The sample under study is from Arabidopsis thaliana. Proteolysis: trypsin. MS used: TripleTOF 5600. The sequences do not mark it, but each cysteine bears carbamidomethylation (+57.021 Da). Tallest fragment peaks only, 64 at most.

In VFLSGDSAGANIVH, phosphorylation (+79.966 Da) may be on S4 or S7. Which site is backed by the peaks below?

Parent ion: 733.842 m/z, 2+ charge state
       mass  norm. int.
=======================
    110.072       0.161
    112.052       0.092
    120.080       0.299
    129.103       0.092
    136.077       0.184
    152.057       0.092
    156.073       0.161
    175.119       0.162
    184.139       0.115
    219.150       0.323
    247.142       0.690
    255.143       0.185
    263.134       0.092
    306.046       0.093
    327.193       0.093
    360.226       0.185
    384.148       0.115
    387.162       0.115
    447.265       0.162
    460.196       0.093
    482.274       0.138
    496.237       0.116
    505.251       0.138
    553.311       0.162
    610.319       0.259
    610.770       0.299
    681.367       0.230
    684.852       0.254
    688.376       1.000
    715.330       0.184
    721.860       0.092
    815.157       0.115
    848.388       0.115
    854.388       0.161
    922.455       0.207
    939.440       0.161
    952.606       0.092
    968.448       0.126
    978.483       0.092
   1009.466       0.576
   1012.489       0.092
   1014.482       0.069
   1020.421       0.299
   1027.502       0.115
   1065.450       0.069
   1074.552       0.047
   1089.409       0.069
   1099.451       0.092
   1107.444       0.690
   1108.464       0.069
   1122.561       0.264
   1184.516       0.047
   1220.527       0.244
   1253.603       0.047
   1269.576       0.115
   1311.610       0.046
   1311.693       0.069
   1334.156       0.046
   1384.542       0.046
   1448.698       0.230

b(4) at 447.265 and y(10) at 1020.421 can be explained by S7 but not by S4. The modification is assigned to S7: VFLSGDS(ph)AGANIVH.

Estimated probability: 0.99
Peak annotations: 110.072 imm(H); 120.080 imm(F); 219.150 a(2); 247.142 b(2); 255.143 y(2); 360.226 b(3); 447.265 b(4); 482.274 y(4); 553.311 y(5); 610.319 y(6); 610.770 y(12)²⁺; 681.367 y(7); 684.852 prec-H3PO4²⁺; 922.455 y(10)-H3PO4; 1009.466 y(11)-H3PO4; 1020.421 y(10); 1099.451 b(11); 1107.444 y(11); 1122.561 y(12)-H3PO4; 1220.527 y(12); 1311.610 b(13)